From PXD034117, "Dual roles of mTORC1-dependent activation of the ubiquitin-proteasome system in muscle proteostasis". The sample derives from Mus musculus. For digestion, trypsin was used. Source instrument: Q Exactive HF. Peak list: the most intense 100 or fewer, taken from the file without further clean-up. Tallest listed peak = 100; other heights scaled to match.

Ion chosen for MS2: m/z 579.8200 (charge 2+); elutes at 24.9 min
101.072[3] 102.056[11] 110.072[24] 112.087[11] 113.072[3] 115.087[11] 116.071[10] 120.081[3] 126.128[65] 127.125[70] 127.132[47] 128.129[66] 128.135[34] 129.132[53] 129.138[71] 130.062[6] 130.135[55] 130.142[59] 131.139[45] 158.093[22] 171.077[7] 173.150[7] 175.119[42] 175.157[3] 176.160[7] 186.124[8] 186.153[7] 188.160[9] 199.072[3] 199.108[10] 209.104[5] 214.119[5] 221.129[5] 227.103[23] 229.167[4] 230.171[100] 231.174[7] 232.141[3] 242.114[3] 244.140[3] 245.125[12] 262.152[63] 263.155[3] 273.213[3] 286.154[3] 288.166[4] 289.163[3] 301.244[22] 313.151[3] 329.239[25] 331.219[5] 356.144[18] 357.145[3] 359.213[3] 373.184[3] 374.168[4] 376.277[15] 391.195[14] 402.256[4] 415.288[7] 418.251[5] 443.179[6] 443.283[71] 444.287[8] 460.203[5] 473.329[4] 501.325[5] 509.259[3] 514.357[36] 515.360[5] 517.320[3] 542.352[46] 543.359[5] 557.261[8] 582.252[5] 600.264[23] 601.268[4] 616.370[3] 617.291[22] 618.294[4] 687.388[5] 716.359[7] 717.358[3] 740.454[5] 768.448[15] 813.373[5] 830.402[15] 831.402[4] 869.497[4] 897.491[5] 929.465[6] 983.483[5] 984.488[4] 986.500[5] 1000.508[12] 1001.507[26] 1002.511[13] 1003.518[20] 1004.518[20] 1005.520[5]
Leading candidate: (tmt)-VNVPEESR (confidence 99%)
Mods: a TMT 6/10/11-plex tag on the N-terminus
Precursor mass error: +1.0 ppm
Bond coverage: 6 of 7
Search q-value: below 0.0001
Protein's organism: Mus musculus
Precursor neutral mass: 1157.625 Da
Order not fixed by the main ion series: P4-E5
Annotated peaks:
  175.12 y1
  262.15 y2
  391.20 y3
  617.29 y5
  716.36 y6
  830.40 y7
  329.24 b1
  443.28 b2
  542.35 b3
  768.45 b5
  897.49 b6
  158.09 y1-NH3
  244.14 y2-H2O
  245.13 y2-NH3
  373.18 y3-H2O
  374.17 y3-NH3
  600.26 y5-NH3
  813.37 y7-NH3
  301.24 a1
  415.29 a2
  514.36 a3
  740.45 a5
  869.50 a6
  186.12 int NV-CO
  199.11 int PE-CO
  214.12 int NV
  227.10 int PE
  356.14 int PEE
  443.18 int PEES
  102.06 imm(E)
  112.09 imm(R-NH3)
  230.17 whole tag
  126.13 tag reporter
  127.13 tag reporter
  127.13 tag reporter
  128.13 tag reporter
  128.14 tag reporter
  129.13 tag reporter
  129.14 tag reporter
  130.14 tag reporter
  130.14 tag reporter
  131.14 tag reporter
  231.17 whole tag+i
  263.16 y2+i
  357.15 int PEE+i
  444.29 b2+i
  515.36 a3+i
  543.36 b3+i
  601.27 y5-NH3+i
  618.29 y5+i
  717.36 y6+i
  831.40 y7+i